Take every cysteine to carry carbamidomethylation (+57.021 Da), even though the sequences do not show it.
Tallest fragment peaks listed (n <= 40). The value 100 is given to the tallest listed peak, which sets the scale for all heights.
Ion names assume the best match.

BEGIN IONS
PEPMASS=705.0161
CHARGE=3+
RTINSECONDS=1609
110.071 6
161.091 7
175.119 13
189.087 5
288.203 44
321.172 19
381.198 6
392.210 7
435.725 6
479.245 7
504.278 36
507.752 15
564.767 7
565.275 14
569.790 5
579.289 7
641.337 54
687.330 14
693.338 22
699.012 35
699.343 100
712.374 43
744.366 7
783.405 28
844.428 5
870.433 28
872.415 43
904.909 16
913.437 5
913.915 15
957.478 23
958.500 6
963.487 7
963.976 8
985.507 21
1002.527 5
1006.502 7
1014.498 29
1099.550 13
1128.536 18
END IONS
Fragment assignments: 175.119 is y1 +R | 288.203 is y2 +I | 504.278 is y4 +SE | 641.337 is y5 +H | 321.172 is y5^2 | 712.374 is y6 +A | 783.405 is y7 +A | 392.210 is y7^2 | 870.433 is y8 +S | 435.725 is y8^2 | 957.478 is y9 +S | 479.245 is y9^2 | 1014.498 is y10 +G | 507.752 is y10^2 | 1128.536 is y11 +N | 564.767 is y11^2 | 687.330 is b6 | 872.415 is b8 +GQ | 1099.550 is b10 +LN | 904.909 is b18-NH3^2 | 699.012 is prec-H2O^3 | 699.343 is prec-NH3^3 | 110.071 is imm H
Sequences that fit:
  (carb)-AGMVREGQLNGSSAAHSEIR | probable
Mods: carbamylation on the N-terminus; Theoretical neutral mass: 2112.0130 Da; Error: +6.3 ppm; Intensity explained: 80%; Protein: Protein FAM118B (FAM118B, Q9BPY3); Protein's organism: Homo sapiens; Precursor neutral mass: 2112.026 Da

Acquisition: Sample species: Homo sapiens. Tandem mass spectra were obtained by HCD.